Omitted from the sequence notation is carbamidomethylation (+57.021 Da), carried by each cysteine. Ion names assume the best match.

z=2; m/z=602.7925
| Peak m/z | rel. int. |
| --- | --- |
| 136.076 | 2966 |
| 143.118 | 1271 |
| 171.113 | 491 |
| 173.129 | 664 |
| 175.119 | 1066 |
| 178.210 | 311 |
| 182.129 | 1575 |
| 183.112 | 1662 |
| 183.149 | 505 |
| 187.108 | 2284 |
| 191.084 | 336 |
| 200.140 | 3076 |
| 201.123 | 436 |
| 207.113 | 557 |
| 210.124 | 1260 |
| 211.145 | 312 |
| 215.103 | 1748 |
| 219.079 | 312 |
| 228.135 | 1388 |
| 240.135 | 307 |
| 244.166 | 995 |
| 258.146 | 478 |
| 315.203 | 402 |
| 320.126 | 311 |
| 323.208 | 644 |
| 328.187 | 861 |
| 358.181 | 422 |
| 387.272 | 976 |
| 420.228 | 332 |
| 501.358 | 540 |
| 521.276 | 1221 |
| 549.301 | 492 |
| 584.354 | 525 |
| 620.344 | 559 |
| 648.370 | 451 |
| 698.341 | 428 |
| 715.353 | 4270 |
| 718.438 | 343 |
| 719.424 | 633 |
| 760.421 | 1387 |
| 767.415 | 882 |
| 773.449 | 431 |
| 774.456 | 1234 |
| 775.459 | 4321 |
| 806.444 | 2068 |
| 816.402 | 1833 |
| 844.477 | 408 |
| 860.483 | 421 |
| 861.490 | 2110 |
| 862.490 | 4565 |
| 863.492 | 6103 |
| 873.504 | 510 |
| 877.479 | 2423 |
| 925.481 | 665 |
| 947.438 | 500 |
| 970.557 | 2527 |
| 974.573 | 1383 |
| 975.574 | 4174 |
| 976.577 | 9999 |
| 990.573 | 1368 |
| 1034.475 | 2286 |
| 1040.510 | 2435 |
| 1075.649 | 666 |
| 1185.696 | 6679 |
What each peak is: 715.353 (y5), 1034.475 (y8), 816.402 (y6), 143.118 (a2), 175.119 (y1), 947.438 (y7), 171.113 (b2), 258.146 (b3), 358.181 (y5 2+), 240.135 (b3-H2O)
Interpretation: GISMTPEQWR
Conf.: 90%
Modifications: none
Molecular formula: C52H81N15O16S
Calculated mass: 1203.5706 Da
Precursor error: -0.2 ppm
Share of listed intensity explained: 13%
Bond coverage: 5 of 9
Protein match: RNA polymerase II transcriptional coactivator-like (LOC113502871, A0A7E5WI86)
Species: Trichoplusia ni
Order not shown by the fragments: G1-I2, P6-W9

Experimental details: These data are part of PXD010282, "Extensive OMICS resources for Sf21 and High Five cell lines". Species in the dataset: Spodoptera frugiperda and Trichoplusia ni. Recorded for this sample: strain: High Five; material: cells; extract: tryptic peptides, high pH reversed-phase prefractionated; method: MaxQuant Andromeda peak list, HCD FTMS. The proteins were cleaved with trypsin. The peak lists were processed by MaxQuant, which moves fragments of known charge to their 1+ m/z.